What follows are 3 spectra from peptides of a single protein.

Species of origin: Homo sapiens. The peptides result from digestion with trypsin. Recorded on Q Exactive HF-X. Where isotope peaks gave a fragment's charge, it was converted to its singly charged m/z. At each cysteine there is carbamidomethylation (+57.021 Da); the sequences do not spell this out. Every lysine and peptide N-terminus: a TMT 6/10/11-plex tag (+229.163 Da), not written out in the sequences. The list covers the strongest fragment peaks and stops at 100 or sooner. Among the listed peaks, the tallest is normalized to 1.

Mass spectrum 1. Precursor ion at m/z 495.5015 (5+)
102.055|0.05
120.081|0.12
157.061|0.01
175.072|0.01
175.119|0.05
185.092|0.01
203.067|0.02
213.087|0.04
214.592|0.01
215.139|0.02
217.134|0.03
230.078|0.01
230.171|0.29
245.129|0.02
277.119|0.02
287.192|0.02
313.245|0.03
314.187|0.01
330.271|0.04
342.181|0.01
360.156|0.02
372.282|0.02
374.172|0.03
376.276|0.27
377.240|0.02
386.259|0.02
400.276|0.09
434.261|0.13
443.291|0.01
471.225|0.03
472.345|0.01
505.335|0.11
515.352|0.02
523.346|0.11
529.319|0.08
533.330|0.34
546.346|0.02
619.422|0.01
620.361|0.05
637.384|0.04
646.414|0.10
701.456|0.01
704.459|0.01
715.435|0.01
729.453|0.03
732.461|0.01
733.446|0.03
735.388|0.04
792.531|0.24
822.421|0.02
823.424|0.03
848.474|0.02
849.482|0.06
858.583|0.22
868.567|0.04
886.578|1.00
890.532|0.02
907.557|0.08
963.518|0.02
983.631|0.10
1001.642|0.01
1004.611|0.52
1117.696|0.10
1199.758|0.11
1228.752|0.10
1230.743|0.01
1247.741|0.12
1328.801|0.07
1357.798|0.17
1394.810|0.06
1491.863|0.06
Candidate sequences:
1. GIEKPPFELPDFIKR [0.99]
Labelled peaks: 102.055 imm E; 120.081 imm F; 175.119 y1+; 185.092 int PD-CO; 213.087 int PD; 217.134 int PF-CO; 230.171 cleaved tag; 245.129 int PF; 277.119 int FE; 287.192 b1+; 342.181 int PPF; 360.156 int PDF; 372.282 a2+; 374.172 int PFE; 400.276 b2+; 471.225 int PPFE; 515.352 y2-NH3+; 529.319 b3+; 733.446 int DFIK; 792.531 y4+; 858.583 a4+; 868.567 b4-H2O+; 886.578 b4+; 890.532 y5-NH3+; 907.557 y5+; 983.631 b5+; 1004.611 y6+; 1117.696 y7+

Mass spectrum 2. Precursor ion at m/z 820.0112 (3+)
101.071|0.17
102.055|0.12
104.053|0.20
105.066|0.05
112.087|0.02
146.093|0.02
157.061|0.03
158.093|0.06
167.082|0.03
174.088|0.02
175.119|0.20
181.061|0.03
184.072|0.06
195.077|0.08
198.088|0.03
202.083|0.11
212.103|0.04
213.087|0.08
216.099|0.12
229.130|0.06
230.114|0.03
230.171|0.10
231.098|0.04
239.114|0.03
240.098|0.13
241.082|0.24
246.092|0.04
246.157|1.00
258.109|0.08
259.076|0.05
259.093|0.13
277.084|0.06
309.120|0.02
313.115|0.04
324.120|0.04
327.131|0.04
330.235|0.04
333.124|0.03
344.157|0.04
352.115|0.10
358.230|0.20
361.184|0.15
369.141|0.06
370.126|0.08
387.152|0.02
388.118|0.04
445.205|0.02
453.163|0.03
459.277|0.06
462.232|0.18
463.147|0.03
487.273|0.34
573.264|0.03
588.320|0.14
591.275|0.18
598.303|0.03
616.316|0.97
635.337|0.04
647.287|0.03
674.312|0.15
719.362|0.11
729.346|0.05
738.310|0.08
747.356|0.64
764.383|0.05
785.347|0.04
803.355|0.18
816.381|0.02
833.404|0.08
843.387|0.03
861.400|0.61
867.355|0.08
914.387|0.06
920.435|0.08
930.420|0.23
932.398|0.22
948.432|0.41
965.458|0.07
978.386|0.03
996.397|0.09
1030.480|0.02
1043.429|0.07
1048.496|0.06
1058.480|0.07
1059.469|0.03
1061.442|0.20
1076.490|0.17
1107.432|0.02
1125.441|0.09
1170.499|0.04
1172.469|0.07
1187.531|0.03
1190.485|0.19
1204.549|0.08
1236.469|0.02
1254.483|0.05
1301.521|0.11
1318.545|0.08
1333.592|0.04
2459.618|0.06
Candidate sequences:
1. QEEMNSQQEEEEM(ox)ETDAR [0.99]
Labelled peaks: 101.071 imm Q; 102.055 imm E; 104.053 imm M; 112.087 imm R-NH3; 158.093 y1-NH3+; 174.088 int NS-CO; 175.119 y1+; 184.072 int NS-H2O; 198.088 int SQ-H2O; 202.083 int NS; 213.087 int ET-H2O; 216.099 int SQ; 229.130 y2-NH3+; 230.114 int QE-CO; 230.171 cleaved tag; 231.098 int ET; 240.098 int QE-H2O; 241.082 int EE-H2O; 246.092 int MN; 246.157 y2+; 258.109 int QE; 259.076 int EM(ox)-H2O; 259.093 int EE; 277.084 int EM(ox); 330.235 a1+; 333.124 int MNS; 344.157 y3-NH3+; 358.230 b1+; 361.184 y3+; 369.141 int QEE-H2O; 387.152 int QEE; 445.205 y4-NH3+; 459.277 a2+; 462.232 y4+; 487.273 b2+; 573.264 y5-H2O+; 588.320 a3+; 591.275 y5+; 598.303 b3-H2O+; 616.316 b3+; 674.312 y6-CH4SO+; 719.362 a4+; 729.346 b4-H2O+; 738.310 y6+; 747.356 b4+; 803.355 y7-CH4SO+; 833.404 a5+; 843.387 b5-H2O+; 861.400 b5+; 867.355 y7+; 920.435 a6+; 930.420 b6-H2O+; 932.398 y8-CH4SO+; 948.432 b6+; 978.386 y8-H2O+; 996.397 y8+; 1048.496 a7+; 1058.480 b7-H2O+; 1059.469 b7-NH3+; 1061.442 y9-CH4SO+; 1076.490 b7+; 1107.432 y9-H2O+; 1125.441 y9+; 1187.531 b8-NH3+; 1190.485 y10-CH4SO+; 1204.549 b8+; 1236.469 y10-H2O+; 1254.483 y10+; 1318.545 y11-CH4SO+; 1333.592 b9+

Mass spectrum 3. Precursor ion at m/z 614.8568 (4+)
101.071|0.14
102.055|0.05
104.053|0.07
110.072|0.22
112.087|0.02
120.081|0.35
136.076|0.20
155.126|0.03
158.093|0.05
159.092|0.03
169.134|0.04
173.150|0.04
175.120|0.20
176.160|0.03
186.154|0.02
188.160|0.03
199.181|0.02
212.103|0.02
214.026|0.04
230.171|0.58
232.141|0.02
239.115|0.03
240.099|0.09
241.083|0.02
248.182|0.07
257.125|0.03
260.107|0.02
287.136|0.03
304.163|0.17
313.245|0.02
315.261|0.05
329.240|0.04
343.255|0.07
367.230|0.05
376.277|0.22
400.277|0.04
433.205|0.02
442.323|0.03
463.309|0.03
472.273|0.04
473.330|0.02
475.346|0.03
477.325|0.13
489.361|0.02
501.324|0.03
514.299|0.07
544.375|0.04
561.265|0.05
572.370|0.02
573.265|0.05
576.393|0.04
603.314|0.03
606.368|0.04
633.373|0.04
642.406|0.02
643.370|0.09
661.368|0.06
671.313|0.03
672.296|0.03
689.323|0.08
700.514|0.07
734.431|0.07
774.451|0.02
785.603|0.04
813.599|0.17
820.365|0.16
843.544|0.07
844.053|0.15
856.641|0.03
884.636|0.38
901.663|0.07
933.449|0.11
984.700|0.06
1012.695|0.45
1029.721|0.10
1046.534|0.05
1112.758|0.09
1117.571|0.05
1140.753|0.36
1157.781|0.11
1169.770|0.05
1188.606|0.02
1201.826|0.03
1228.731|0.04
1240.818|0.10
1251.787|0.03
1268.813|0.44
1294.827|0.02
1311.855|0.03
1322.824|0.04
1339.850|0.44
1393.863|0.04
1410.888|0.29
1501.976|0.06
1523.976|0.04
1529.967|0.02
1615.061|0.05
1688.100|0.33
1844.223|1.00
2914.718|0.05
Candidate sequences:
1. LKLAQQQAALLMQQEER [0.99]
Labelled peaks: 101.071 imm Q; 102.055 imm E; 104.053 imm M; 112.087 imm R-NH3; 158.093 y1-NH3+; 175.120 y1+; 230.171 cleaved tag; 257.125 int QQ; 260.107 int MQ; 287.136 y2-NH3+; 304.163 y2+; 315.261 a1+; 343.255 b1+; 433.205 y3+; 561.265 y4+; 671.313 y5-H2O+; 672.296 y5-NH3+; 689.323 y5+; 700.514 b2+; 785.603 a3+; 813.599 b3+; 820.365 y6+; 856.641 a4+; 884.636 b4+; 933.449 y7+; 984.700 a5+; 1012.695 b5+; 1046.534 y8+; 1112.758 a6+; 1117.571 y9+; 1140.753 b6+; 1188.606 y10+; 1240.818 a7+; 1251.787 b7-NH3+; 1268.813 b7+; 1311.855 a8+; 1322.824 b8-NH3+; 1339.850 b8+; 1393.863 b9-NH3+; 1410.888 b9+; 1523.976 b10+

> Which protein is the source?
Splicing factor 3B subunit 2 (SF3B2, Q13435).

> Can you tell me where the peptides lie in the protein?
LKLAQQQAALLMQQEER (147-163), QEEMNSQQEEEEMETDAR (284-301), GIEKPPFELPDFIKR (516-530).

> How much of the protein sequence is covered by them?
covered=50; length=895 residues; coverage=6%